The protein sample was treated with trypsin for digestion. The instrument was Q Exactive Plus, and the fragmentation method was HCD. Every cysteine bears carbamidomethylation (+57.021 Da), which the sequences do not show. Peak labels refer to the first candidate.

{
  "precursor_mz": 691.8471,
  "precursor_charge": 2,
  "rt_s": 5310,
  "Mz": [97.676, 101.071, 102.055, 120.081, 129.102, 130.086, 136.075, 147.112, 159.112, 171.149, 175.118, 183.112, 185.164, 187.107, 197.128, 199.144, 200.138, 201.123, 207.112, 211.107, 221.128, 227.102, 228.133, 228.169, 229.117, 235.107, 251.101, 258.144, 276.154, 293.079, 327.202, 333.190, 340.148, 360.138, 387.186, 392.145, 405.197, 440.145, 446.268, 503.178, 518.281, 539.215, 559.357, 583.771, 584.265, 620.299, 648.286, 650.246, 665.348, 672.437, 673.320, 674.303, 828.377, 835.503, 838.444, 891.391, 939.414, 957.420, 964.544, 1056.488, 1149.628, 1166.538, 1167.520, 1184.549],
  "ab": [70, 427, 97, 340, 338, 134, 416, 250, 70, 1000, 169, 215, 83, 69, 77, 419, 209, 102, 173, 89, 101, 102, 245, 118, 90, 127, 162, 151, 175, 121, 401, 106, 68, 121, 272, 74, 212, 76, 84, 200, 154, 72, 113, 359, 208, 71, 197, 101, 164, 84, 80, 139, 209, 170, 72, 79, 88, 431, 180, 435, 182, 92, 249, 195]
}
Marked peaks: 147.112 is y1 +K, 276.154 is y2 +E, 405.197 is y3 +E, 518.281 is y4 +I, 665.348 is y5 +F, 828.377 is y6 +M[+31.9898], 957.420 is y7 +E, 1056.488 is y8 +V, 1184.549 is y9 +Q, 199.144 is b2 +VV, 327.202 is b3 +Q, 129.102 is y1-H2O, 130.086 is y1-NH3, 258.144 is y2-H2O, 387.186 is y3-H2O, 939.414 is y7-H2O, 1166.538 is y9-H2O, 1167.520 is y9-NH3, 583.771 is y9-H2O(2+), 584.265 is y9-NH3(2+), 171.149 is a2, 200.138 is int VQ-CO, 201.123 is int VE-CO, 211.107 is int VE-H2O, 228.133 is int VQ, 229.117 is int VE, 293.079 is int EM[+31.9898], 392.145 is int VEM[+31.9898], 440.145 is int EM[+31.9898]F, 539.215 is int VEM[+31.9898]F, 101.071 is imm. Q, 102.055 is imm. E, 120.081 is imm. F
Matches:
  VVQVEM[+31.9898]FIEEK (0.90)
Modifications: dioxidation on M6 | Molecular formula: C61H99N13O21S | Error: -0.2 ppm | Bonds covered: 9 of 10 | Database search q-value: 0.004 | Precursor neutral mass: 1381.680 Da